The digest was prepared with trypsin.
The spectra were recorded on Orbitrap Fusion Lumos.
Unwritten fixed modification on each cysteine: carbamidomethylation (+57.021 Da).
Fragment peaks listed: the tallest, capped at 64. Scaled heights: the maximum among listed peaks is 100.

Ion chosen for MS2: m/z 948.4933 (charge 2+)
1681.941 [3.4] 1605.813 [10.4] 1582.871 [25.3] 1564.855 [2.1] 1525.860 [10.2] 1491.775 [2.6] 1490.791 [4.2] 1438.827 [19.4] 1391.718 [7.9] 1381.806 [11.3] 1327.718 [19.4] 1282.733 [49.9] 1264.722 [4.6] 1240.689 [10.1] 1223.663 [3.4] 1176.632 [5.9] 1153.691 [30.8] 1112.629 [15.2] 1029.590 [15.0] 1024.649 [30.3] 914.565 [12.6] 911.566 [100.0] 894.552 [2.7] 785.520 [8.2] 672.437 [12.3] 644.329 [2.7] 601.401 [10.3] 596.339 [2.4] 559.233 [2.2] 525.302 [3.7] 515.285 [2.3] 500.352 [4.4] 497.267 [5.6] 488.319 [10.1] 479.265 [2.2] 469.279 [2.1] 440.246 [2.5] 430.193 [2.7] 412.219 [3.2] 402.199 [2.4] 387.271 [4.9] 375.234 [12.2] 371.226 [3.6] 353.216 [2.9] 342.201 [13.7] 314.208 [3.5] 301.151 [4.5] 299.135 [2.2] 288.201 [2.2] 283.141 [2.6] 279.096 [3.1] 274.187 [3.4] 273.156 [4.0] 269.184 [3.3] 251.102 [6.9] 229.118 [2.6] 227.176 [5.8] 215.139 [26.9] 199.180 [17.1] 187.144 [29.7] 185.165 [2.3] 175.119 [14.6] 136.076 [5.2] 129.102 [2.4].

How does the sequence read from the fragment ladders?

For the precursor at m/z 948.4933 in charge state 2+, the neutral mass is 1894.972 Da.

y ladder from the C-terminus, baseline water + proton = 19.018:
y1 175.119: +156.101 = R
y2 288.201: +113.082 = L/I
y3 375.234: +87.033 = S
y4 488.319: +113.085 = L/I
y5 601.401: +113.082 = L/I
y6 672.437: +71.036 = A
y7 785.520: +113.083 = L/I
y8 914.565: +129.045 = E
y9 1029.590: +115.025 = D
y10 1176.632: +147.042 = M(+15.99)
y12 1391.718: +215.086 = a gap consistent with N + T, or Q + S
Step from the final y ion to the whole peptide (MH+): 504.26 = residues not identified by this step

Take a proton (1.007) as the start and read the b series from the N-terminus:
b2 227.176: +226.169 = a mass that would fit L/I + L/I
b3 342.201: +115.025 = D

Joining the ladders at b 342.201 and y 1391.718: 163.07 = Y

Putting the steps together: <226.169>DY<215.086>M(ox)DELALLSLR. This is not a full sequence. I and L are not distinguished.

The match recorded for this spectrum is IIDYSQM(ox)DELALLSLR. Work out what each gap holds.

- II: calculated 226.168, observed 226.169
- SQ: calculated 215.091, observed 215.086
The peptide's calculated mass is 1894.971 Da.

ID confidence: firm
Fragment ions:
- 1327.718: y12-CH4SO
- 199.180: a2
- 1112.629: y10-CH4SO
- 1029.590: y9
- 175.119: y1
- 342.201: b3
- 914.565: y8
- 672.437: y6
- 375.234: y3
- 1605.813: y14-CH4SO
- 601.401: y5
- 1240.689: y11-CH4SO
- 488.319: y4
- 785.520: y7
- 1391.718: y12
- 1176.632: y10
- 227.176: b2
- 136.076: Imm-Y
- 314.208: a3
- 644.329: y11-NH3²⁺
- 288.201: y2